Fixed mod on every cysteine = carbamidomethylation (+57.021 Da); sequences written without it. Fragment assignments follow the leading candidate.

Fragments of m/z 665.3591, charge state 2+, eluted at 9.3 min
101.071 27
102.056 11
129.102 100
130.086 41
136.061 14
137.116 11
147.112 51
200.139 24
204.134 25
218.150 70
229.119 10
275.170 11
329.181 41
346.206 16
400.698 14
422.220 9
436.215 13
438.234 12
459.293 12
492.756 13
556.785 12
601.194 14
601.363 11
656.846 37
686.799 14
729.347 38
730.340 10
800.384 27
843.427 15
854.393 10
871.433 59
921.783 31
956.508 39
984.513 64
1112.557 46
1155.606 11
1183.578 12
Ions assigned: 147.112 (y1) | 218.150 (y2) | 346.206 (y3) | 459.293 (y4) | 601.363 (y6) | 729.347 (b6) | 800.384 (b7) | 400.698 (b7^2) | 871.433 (b8) | 436.215 (b8^2) | 984.513 (b9) | 492.756 (b9^2) | 1112.557 (b10) | 556.785 (b10^2) | 129.102 (y1-H2O) | 130.086 (y1-NH3) | 200.139 (y2-H2O) | 329.181 (y3-NH3) | 1155.606 (y11-H2O) | 854.393 (b8-NH3) | 843.427 (a8) | 956.508 (a9) | 656.846 (p-NH3^2) | 101.071 (immonium Q) | 102.056 (immonium E)
Best candidate: RKAEEDAALQAK [0.99]
PTMs: none
Formula: C55H96N18O20
Monoisotopic mass: 1328.7048 Da
Precursor error: -0.9 ppm
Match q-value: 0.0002
From protein: Treacle protein (TCOF1, Q13428)
Residues: 63-74

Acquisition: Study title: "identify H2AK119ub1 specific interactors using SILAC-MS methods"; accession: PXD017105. Biological source: Homo sapiens. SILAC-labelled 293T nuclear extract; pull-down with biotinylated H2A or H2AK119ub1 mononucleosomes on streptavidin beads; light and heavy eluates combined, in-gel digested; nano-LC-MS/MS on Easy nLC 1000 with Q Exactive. Experimental condition: strain: HEK293T; material: nuclear extract pull-down; extract: mononucleosome pull-down, in-gel digest; bait: H2AK119ub1 mononucleosome and unmodified H2A mononucleosome mixed. The peptides come from proteins digested with trypsin. Precursors were fragmented using HCD; instrument: Q Exactive.